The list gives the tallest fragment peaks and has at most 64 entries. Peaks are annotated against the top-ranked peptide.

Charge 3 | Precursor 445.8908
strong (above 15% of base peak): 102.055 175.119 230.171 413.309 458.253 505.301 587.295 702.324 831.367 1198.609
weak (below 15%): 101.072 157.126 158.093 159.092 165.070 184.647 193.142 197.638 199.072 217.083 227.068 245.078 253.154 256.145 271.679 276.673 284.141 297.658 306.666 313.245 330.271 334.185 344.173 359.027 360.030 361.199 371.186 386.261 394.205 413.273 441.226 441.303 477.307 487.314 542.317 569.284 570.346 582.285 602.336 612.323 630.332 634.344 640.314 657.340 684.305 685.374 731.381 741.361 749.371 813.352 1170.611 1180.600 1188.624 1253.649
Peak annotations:
102.06 → Imm-E
158.09 → y1-NH3
159.09 → Imm-W
175.12 → y1
217.08 → internal ED-CO
227.07 → internal ED-H2O
230.17 → intact tag
245.08 → internal ED
253.15 → b2^2
256.15 → internal PW-CO
284.14 → internal PW
344.17 → y2-NH3
361.20 → y2
441.23 → y3-NH3
441.30 → b2-CH4SO
458.25 → y3
477.31 → a2
505.30 → b2
569.28 → y4-H2O
570.35 → b3-CH4SO
587.30 → y4
602.34 → internal K(+229.16)ED
634.34 → b3
684.31 → y5-H2O
685.37 → b4-CH4SO
702.32 → y5
731.38 → internal K(+229.16)EDE
749.37 → b4
813.35 → y6-H2O
831.37 → y6
1170.61 → y7-H2O
1188.62 → y7
Best hit: M(+15.99)K(+229.16)EDEPWR
Confidence: 99%
Other contenders: none close
Modified residues: oxidation on M1 and a TMT 6/10/11-plex tag on K2
Molecular formula: C55[13C]4H91N14[15N]O18S
Calculated monoisotopic mass: 1334.6492 Da
Mass error: +1.0 ppm
Intensity explained: 70%
Backbone bonds with an ion: 7 of 7
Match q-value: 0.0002
Protein match: Solute carrier family 12 member 2 (Slc12a2, P55012)
Protein positions: 1119-1126
Species: Mus musculus

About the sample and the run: The analysed material came from Mus musculus. Recorded for this sample: material: brain myelin; mixed conditions: wild type and FA2H knockout at 6, 13 and 17 months. Enzyme used for proteolysis: trypsin. Mass spectrometer used: LTQ Orbitrap Velos. Multiply charged fragments may be listed at their singly charged m/z, since the data were charge-deconvoluted.